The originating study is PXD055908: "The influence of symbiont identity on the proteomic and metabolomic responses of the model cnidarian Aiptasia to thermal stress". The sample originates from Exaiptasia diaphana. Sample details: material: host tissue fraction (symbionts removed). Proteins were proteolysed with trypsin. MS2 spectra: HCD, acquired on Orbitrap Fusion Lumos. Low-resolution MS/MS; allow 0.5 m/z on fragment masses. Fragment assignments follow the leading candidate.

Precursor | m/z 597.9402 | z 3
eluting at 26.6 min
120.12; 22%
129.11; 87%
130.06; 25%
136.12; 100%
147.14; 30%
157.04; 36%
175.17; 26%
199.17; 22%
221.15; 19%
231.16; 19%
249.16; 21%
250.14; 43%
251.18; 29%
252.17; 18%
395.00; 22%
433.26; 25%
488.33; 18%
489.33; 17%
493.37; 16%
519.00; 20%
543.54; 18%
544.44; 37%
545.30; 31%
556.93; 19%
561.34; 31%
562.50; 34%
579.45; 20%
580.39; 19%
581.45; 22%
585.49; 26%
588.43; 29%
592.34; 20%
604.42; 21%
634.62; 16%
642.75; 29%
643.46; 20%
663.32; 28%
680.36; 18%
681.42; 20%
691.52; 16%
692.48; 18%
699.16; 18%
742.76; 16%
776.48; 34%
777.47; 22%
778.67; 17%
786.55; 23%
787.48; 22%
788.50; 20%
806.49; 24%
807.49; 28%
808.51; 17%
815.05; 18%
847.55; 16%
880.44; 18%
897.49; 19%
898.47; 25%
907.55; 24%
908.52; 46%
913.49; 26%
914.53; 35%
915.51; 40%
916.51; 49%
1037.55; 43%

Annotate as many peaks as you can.
136.12 is imm Y | 157.04 is y1-H2O | 175.17 is y1 | 221.15 is b2 | 585.49 is y11 2+ | 592.34 is precursor-H2O 3+ | 642.75 is y12 2+ | 663.32 is y6 | 742.76 is y14 2+ | 776.48 is y7 | 777.47 is y7 13C | 786.55 is y15 2+ | 815.05 is y16 2+ | 913.49 is y8

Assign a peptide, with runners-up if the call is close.
YGSSIDANAHLC[Carbamidomethyl]AGEAR 99%